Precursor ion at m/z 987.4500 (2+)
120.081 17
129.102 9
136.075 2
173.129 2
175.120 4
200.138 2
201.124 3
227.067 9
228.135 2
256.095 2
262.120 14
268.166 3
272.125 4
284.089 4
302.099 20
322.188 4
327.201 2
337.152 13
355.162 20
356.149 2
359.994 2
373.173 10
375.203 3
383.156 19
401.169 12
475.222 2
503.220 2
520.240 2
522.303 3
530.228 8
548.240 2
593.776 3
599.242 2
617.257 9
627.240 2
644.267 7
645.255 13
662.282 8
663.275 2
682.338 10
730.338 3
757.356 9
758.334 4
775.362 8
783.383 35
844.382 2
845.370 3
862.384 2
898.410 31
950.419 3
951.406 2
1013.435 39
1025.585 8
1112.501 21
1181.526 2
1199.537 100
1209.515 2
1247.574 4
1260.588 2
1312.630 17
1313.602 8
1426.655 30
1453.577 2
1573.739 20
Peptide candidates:
  EDGVFNISVDN[Deamidated]TC[Carbamidomethyl]SLFR (99%)
Mods: deamidation on N11 and carbamidomethylation on C13
Chemical formula: C84H128N22O31S
Calculated monoisotopic mass: 1972.8837 Da
Mass error: +0.9 ppm
Bonds covered: 13 of 16
Measured neutral mass: 1972.885 Da
Residues whose order the peaks leave open: E1-G3, S14-L15
Ions assigned: imm. F 120.081 | internal IS-CO 173.129 | y1+ 175.120 | internal NI-CO 200.138 | internal IS 201.124 | b2-H2O+ 227.067 | internal NI 228.135 | internal FN 262.120 | internal DGV 272.125 | b3-H2O+ 284.089 | b3+ 302.099 | y2+ 322.188 | a4+ 373.173 | internal FNI 375.203 | b4-H2O+ 383.156 | b4+ 401.169 | a5+ 520.240 | y4+ 522.303 | b5-H2O+ 530.228 | b5+ 548.240 | b6-H2O+ 644.267 | b6-NH3+ 645.255 | b6+ 662.282 | y5+ 682.338 | b7-H2O+ 757.356 | b7-NH3+ 758.334 | b7+ 775.362 | y6+ 783.383 | b8-H2O+ 844.382 | b8-NH3+ 845.370 | b8+ 862.384 | y7+ 898.410 | y8+ 1013.435 | y9+ 1112.501 | y10-H2O+ 1181.526 | y10+ 1199.537 | y11+ 1312.630 | y12+ 1426.655 | y13+ 1573.739

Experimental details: The sample material stems from Homo sapiens. Sample details: material: cell line. Digestion: trypsin. Spectra were acquired by HCD fragmentation.